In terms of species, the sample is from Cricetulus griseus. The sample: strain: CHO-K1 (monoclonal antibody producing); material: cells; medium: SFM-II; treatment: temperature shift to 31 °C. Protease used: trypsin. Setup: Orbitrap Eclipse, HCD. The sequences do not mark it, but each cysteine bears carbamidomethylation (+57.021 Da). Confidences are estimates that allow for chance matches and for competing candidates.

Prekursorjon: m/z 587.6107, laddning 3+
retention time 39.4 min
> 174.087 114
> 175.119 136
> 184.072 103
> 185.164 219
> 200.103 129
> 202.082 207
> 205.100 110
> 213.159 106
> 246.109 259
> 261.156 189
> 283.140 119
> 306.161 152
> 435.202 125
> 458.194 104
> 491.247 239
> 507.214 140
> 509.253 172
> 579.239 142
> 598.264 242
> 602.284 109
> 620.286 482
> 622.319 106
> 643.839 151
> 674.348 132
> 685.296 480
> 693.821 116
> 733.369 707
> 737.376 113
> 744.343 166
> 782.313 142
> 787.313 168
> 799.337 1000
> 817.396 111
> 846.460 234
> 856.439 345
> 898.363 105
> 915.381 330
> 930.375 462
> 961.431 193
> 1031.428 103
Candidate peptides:
1. NNGKDEEQILETENK (confidence 90%)
Modifications: none
Mass error: -6.9 ppm
Explained intensity: 42%
Bonds covered: 6 of 14
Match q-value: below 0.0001
Neutral mass: 1759.810 Da
Residues the ladder does not order: N1-E7, T12-E13, N14-K15
Fragment assignments:
> 174.087 114 [unknown]
> 175.119 136 [unknown]
> 184.072 103 [unknown]
> 185.164 219 [unknown]
> 200.103 129 [unknown]
> 202.082 207 [unknown]
> 205.100 110 [unknown]
> 213.159 106 [unknown]
> 246.109 259 [unknown]
> 261.156 189 [y2]
> 283.140 119 [unknown]
> 306.161 152 [unknown]
> 435.202 125 [unknown]
> 458.194 104 [b8²⁺]
> 491.247 239 [y4]
> 507.214 140 [unknown]
> 509.253 172 [unknown]
> 579.239 142 [unknown]
> 598.264 242 [unknown]
> 602.284 109 [y5-H2O]
> 620.286 482 [y5]
> 622.319 106 [unknown]
> 643.839 151 [unknown]
> 674.348 132 [unknown]
> 685.296 480 [unknown]
> 693.821 116 [unknown]
> 733.369 707 [y6]
> 737.376 113 [unknown]
> 744.343 166 [unknown]
> 782.313 142 [unknown]
> 787.313 168 [b7]
> 799.337 1000 [b14-NH3²⁺]
> 817.396 111 [unknown]
> 846.460 234 [y7]
> 856.439 345 [unknown]
> 898.363 105 [b8-NH3]
> 915.381 330 [b8]
> 930.375 462 [unknown]
> 961.431 193 [unknown]
> 1031.428 103 [unknown]
Likely interfering peptide: SGTMNSYEMR (2+), giving 175.12 is y1; 246.11 is b3; 306.16 is y2; 435.20 is y3; 598.26 is y4; 685.30 is y5; 1031.43 is y8